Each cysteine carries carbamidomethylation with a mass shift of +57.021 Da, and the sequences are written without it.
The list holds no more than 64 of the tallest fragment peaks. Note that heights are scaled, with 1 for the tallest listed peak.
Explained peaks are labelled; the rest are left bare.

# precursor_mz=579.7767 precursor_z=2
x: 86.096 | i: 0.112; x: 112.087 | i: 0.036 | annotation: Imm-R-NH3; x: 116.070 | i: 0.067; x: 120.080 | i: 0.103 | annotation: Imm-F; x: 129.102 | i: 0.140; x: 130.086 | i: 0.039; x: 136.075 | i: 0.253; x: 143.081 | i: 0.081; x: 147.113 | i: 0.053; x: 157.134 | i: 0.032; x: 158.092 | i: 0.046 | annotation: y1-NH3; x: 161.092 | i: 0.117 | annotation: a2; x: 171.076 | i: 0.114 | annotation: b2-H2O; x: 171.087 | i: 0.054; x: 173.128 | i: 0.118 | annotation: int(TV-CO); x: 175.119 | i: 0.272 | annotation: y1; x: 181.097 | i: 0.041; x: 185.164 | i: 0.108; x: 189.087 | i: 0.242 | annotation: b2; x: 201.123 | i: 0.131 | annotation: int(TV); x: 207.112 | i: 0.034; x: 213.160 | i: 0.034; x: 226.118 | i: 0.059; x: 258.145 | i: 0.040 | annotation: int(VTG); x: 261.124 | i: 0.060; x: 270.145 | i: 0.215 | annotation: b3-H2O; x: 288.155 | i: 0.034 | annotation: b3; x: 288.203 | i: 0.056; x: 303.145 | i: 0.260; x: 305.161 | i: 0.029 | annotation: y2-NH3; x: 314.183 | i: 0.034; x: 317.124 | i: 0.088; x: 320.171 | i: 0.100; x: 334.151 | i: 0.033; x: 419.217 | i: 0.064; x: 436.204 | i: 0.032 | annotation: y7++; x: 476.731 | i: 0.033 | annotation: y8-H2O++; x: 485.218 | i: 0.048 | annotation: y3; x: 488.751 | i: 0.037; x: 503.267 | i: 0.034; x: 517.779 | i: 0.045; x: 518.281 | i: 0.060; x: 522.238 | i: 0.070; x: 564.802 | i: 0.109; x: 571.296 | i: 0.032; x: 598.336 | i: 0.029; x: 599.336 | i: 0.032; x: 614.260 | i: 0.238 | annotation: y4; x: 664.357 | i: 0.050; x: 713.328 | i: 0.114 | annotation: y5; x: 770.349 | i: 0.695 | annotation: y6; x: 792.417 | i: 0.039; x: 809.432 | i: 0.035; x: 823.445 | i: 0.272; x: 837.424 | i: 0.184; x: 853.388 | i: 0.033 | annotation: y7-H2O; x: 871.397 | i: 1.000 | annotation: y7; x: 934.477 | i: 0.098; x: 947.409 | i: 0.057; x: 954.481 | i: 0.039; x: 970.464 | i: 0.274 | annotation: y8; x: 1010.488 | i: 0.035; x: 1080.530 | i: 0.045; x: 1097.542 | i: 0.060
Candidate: STVTGVEM[Dioxidation]FR (confidence 90%)
Elemental formula: C48H79N13O18S | Monoisotopic mass: 1157.5387 Da | Error: +0.1 ppm | Bond coverage: 7 of 9 | Taxon: Prevotella intermedia | Residues the ladder does not order: S1-T2, M8-F9

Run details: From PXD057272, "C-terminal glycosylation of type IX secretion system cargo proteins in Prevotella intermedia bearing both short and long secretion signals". The sample is from Prevotella intermedia ATCC 25611 = DSM 20706. Proteins were proteolysed with trypsin. The spectra were recorded on Orbitrap Fusion Lumos.